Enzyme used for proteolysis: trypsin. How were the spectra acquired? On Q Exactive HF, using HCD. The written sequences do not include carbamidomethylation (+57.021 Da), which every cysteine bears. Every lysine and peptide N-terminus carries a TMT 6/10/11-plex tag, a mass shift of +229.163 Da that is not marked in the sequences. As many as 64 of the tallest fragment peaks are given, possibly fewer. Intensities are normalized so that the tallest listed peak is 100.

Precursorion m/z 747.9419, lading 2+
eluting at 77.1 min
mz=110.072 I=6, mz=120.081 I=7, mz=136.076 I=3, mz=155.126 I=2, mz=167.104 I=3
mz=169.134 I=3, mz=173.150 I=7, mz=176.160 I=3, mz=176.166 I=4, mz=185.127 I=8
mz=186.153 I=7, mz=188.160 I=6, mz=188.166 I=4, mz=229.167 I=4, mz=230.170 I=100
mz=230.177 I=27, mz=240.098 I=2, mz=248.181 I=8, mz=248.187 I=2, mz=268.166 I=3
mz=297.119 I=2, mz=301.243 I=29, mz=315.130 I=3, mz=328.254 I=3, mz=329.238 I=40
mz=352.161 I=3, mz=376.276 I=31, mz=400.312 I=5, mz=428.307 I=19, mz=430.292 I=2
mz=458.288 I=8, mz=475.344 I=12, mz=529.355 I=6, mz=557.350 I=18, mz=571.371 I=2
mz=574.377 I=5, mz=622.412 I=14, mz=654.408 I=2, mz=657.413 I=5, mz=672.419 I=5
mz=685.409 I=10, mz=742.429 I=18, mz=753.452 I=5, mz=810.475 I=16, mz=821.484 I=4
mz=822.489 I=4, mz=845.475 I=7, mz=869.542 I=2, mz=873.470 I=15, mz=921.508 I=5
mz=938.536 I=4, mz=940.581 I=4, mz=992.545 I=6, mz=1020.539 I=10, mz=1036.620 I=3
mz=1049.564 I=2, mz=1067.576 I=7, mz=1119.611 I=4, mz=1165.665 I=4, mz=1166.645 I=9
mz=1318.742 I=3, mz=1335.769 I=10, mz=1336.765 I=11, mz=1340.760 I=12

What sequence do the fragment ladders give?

In neutral form, the 2+ precursor at m/z 747.9419 has a mass of 1493.869 Da.

y series from the C-terminal end, starting value H2O + H+ (19.018):
y1 376.276: +357.258 = K(+229.16)
y2 475.344: +99.068 = V
y3 622.412: +147.068 = F
y4 753.452: +131.040 = M
y5 810.475: +57.023 = G
y6 938.536: +128.061 = Q
y7 1067.576: +129.040 = E
y8 1166.645: +99.069 = V
Remaining mass between the last y ion and MH+: 328.23 = V with the terminal +229.16

With a proton (1.007) as the starting point, the b ladder from the N-terminus reads:
b1 329.238: +328.231 = V with the terminal +229.16
b2 428.307: +99.069 = V
b3 557.350: +129.043 = E
b4 685.409: +128.059 = Q
b5 742.429: +57.020 = G
b6 873.470: +131.041 = M
b7 1020.539: +147.069 = F
b8 1119.611: +99.072 = V
What remains between the final b ion and the whole peptide (MH+, less water)? 357.25 = K(+229.16)

The peptide VVEQGMFVK is the match, with a theoretical mass of 1493.868 Da.

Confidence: 99%
Peak identities: 376.28 [y1 +K], 475.34 [y2 +V], 622.41 [y3 +F], 753.45 [y4 +M], 810.48 [y5 +G], 938.54 [y6 +Q], 1067.58 [y7 +E], 1166.65 [y8 +V], 329.24 [b1 +V], 428.31 [b2 +V], 557.35 [b3 +E], 685.41 [b4 +Q], 742.43 [b5 +G], 873.47 [b6 +M], 1020.54 [b7 +F], 1119.61 [b8 +V], 921.51 [y6-NH3], 1049.56 [y7-H2O], 301.24 [a1], 400.31 [a2], 529.36 [a3], 657.41 [a4], 845.48 [a6], 992.55 [a7], 297.12 [internal-EQG-H2O], 315.13 [internal-EQG], 120.08 [imm(F)], 230.17 [whole tag]